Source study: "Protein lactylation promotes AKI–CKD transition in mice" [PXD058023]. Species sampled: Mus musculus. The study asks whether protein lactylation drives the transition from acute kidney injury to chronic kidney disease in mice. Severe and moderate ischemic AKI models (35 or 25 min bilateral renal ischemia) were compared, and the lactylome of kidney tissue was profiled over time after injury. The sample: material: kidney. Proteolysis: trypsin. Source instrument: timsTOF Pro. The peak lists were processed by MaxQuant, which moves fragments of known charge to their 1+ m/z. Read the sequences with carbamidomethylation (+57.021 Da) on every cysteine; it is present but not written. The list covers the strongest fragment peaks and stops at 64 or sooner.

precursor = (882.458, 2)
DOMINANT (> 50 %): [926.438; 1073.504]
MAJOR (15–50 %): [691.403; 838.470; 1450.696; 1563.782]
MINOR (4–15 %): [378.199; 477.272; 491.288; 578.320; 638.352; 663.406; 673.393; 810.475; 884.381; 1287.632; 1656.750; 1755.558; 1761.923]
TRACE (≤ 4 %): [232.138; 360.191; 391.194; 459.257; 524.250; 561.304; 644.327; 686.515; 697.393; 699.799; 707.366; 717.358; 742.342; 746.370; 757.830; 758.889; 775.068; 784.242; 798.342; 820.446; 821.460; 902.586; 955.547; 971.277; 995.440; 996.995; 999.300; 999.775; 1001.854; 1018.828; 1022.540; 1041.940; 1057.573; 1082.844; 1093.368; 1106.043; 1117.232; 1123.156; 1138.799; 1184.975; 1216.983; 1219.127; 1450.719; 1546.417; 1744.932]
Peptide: SLIYK[+86.0368]FPSAFYEGR
Reliability: 90%
Modifications: hydroxyisobutyrylation on K5
Monoisotopic mass: 1762.8930 Da
Matched intensity: 75%
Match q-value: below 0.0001
Protein match: Dedicator of cytokinesis protein 9 (Dock9, Q8BIK4)
Organism: Mus musculus
Observed mass: 1762.901 Da
Annotated peaks: 232.138 y2, 378.199 int. YK[+86.0368], 459.257 b4-H2O, 477.272 b4, 491.288 int. IYK[+86.0368], 524.250 y4, 638.352 int. IYK[+86.0368]F, 644.327 y10++, 663.406 a5, 673.393 b5-H2O, 691.403 b5, 742.342 y6, 810.475 a6, 820.446 b6-H2O, 838.470 b6, 926.438 y8, 1022.540 b8, 1073.504 y9, 1287.632 y10, 1450.696 y11, 1563.782 y12